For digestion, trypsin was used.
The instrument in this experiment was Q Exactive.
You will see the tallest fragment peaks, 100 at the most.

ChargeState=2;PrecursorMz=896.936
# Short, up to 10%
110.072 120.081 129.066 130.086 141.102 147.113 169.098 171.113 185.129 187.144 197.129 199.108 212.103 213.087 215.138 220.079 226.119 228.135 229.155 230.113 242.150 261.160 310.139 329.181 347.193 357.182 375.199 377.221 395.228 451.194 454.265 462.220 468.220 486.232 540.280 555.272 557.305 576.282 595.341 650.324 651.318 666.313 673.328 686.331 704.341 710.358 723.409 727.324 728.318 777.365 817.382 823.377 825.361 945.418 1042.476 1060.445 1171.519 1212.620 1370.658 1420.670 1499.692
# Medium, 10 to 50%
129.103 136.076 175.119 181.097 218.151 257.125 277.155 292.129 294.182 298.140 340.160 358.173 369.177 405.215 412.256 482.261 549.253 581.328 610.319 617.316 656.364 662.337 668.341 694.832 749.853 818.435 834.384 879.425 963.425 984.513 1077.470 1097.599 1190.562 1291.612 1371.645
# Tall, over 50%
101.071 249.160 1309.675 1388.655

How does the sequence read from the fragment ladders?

The neutral mass is 1791.857 Da for the 2+ precursor at m/z 896.936.

y series, read from the C-terminus, starting from water plus a proton (19.018):
y1 147.113: +128.095 = K
y2 218.151: +71.038 = A
y3 347.193: +129.042 = E
y4 462.220: +115.027 = D
y5 549.253: +87.033 = S
y6 662.337: +113.084 = L/I
y7 777.365: +115.028 = D
y8 834.384: +57.019 = G
y9 963.425: +129.041 = E
y10 1077.470: +114.045 = N
y11 1190.562: +113.092 = L/I
y12 1291.612: +101.050 = T
y13 1388.655: +97.043 = P
Remaining mass between the last y ion and MH+: 404.21 = residues not identified by this step

b series (read from the N-terminus; start 1.007, a proton):
b2 277.155: +276.148 = a gap, perhaps L/I + Y
b3 405.215: +128.060 = Q

Reading, N- to C-terminus: {276.148}QPTLNEGDLSDEAK (unresolved stretches are given as masses). L is written for L/I.

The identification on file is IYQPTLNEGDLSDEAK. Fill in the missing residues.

Gap 276.148 -> IY (276.147)
Total: 1791.853 Da calculated, 1791.857 Da from the precursor.

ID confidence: 0.99
Annotated peaks: 147.113: y1 | 218.151: y2 | 347.193: y3 | 462.220: y4 | 549.253: y5 | 662.337: y6 | 777.365: y7 | 834.384: y8 | 963.425: y9 | 1077.470: y10 | 1190.562: y11 | 1291.612: y12 | 1388.655: y13 | 694.832: y13 2+ | 277.155: b2 | 405.215: b3 | 129.103: y1-H2O | 130.086: y1-NH3 | 329.181: y3-H2O | 945.418: y9-H2O | 1060.445: y10-NH3 | 1499.692: y14-NH3 | 749.853: y14-H2O 2+ | 249.160: a2 | 377.221: a3 | 171.113: internal-PT-CO | 181.097: internal-PT-H2O | 187.144: internal-TL-CO | 197.129: internal-TL-H2O | 199.108: internal-PT | 215.138: internal-TL | 226.119: internal-QP | 228.135: internal-LN | 292.129: internal-YQ | 101.071: Q immonium | 136.076: Y immonium